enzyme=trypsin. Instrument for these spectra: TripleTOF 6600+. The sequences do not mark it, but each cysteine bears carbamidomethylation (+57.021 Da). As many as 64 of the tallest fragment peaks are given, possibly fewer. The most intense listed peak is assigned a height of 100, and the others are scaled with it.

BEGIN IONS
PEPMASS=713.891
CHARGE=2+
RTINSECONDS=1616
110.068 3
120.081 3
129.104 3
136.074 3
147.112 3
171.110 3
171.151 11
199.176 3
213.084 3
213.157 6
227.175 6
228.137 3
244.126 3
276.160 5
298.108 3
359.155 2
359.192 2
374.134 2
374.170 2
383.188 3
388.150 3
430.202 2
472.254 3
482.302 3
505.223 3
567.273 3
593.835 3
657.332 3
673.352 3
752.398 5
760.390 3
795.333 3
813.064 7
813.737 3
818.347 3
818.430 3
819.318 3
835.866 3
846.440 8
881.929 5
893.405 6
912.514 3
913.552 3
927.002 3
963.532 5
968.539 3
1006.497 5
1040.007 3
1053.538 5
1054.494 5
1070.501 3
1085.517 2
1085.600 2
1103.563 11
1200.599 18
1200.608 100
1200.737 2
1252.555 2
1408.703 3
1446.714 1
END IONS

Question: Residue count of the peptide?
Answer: 12 residues in total.

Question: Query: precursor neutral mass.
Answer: The m/z less the proton mass (1.00728), all multiplied by 2, is 1425.767 Da.

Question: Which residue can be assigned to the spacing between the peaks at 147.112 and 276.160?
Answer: The gap equals 129.048 and corresponds to glutamate (E), which has a residue mass of 129.043.

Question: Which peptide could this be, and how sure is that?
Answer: IIPPLNFCPVEK
Estimated confidence: 0.99

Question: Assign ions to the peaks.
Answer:
imm(F)	120.081
y1+	147.112
b2+	227.175
y2+	276.160
internal-PLNF	472.254
y7+	893.405
y8+	1006.497
y9+	1103.563
y10+	1200.608

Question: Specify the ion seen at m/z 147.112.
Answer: The signal at m/z 147.112 is annotated y1+: the last residue (K), charge 1+.

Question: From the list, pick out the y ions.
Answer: y1, y2, y7, y8, y9 and y10.

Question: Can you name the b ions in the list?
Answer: b2.

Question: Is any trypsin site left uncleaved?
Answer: No.